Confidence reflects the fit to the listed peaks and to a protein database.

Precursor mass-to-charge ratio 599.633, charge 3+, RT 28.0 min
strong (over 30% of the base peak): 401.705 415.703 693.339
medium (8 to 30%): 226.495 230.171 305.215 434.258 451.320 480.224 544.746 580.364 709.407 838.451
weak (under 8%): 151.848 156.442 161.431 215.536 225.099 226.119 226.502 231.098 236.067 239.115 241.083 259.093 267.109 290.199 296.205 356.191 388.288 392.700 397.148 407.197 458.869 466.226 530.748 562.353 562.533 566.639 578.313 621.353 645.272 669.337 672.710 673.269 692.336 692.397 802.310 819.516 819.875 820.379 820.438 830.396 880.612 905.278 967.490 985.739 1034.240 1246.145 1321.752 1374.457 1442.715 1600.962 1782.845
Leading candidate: (+304.21)-ESGDHEEEEK(+304.21)
Chance of being right: 0.99
Competing matches: none found
Modified residues: a TMTpro tag on the N-terminus and a TMTpro tag on K10; Theoretical neutral mass: 1795.8721 Da; Matched intensity: 66%; From protein: Hepatoma-derived growth factor (Hdgf, Q8VHK7); Location: 171-180
Annotated peaks:
mz,ion
231.098,int EE-CO
239.115,int HE-CO
241.083,int EE-H2O
259.093,int EE
267.109,int HE
305.215,whole tag
397.148,int SGDH
407.197,y7^3+
415.703,b5^2+
434.258,b1
451.320,y1
480.224,b6^2+
544.746,b7^2+
562.353,y2-H2O
578.313,b3
580.364,y2
693.339,b4
709.407,y3
820.438,y4-H2O
830.396,b5
838.451,y4
967.490,y5

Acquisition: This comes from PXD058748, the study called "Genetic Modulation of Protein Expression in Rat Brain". The sample derives from Rattus norvegicus. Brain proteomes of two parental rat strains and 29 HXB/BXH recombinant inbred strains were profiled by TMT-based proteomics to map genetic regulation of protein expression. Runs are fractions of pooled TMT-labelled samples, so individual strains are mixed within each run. Enzyme: trypsin. Spectra from Orbitrap Fusion, fragmentation method HCD.